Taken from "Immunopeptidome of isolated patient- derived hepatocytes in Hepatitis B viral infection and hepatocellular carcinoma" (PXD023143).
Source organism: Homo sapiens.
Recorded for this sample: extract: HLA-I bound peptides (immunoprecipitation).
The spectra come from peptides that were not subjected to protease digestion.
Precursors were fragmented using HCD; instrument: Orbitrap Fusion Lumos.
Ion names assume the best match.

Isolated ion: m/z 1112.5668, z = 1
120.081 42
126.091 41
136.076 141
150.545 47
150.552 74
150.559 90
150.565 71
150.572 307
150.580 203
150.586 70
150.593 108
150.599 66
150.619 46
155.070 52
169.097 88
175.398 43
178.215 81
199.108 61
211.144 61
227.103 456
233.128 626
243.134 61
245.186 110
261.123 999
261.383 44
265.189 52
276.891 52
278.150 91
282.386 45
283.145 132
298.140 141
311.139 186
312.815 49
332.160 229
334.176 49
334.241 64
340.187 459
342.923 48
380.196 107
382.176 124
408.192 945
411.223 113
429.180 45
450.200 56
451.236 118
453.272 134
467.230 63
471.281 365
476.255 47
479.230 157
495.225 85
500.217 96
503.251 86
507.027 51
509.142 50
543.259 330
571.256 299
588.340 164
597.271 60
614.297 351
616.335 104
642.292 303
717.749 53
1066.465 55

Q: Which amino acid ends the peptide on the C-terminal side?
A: It is leucine or isoleucine (L/I).

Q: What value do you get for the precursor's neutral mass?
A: The neutral mass is 1111.560 Da, from (m/z − 1.00728) × 1.

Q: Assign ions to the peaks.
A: 245.186 [y2 +LL]; 471.281 [y4 +PE]; 261.123 [b2 +PY]; 408.192 [b3 +F]; 571.256 [b4 +Y]; 642.292 [b5 +A]; 453.272 [y4-H2O]; 233.128 [a2]; 380.196 [a3]; 543.259 [a4]; 614.297 [a5]; 169.097 [int AP]; 199.108 [int PE-CO]; 227.103 [int PE]; 243.134 [int EL]; 283.145 [int YF-CO]; 298.140 [int APE]; 311.139 [int YF]; 332.160 [int YAP]; 340.187 [int PEL]; 382.176 [int FYA]; 411.223 [int APEL]; 479.230 [int FYAP]; 120.081 [immonium F]; 136.076 [immonium Y]

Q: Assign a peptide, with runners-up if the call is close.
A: {"PYFYAPELL": 0.95}

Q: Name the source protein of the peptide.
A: Albumin (ALB, P02768), residues 171 to 179; number of other genes with the same peptide: 1.

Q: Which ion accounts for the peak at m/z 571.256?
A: You are looking at b4 at m/z 571.256, which corresponds to the first 4 residues (PYFY), charge 1+.

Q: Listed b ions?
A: b2, b3, b4 and b5.

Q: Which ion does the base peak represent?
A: The peak at m/z 261.123 is the ion b2, which here means the first 2 residues (PY), charge 1+.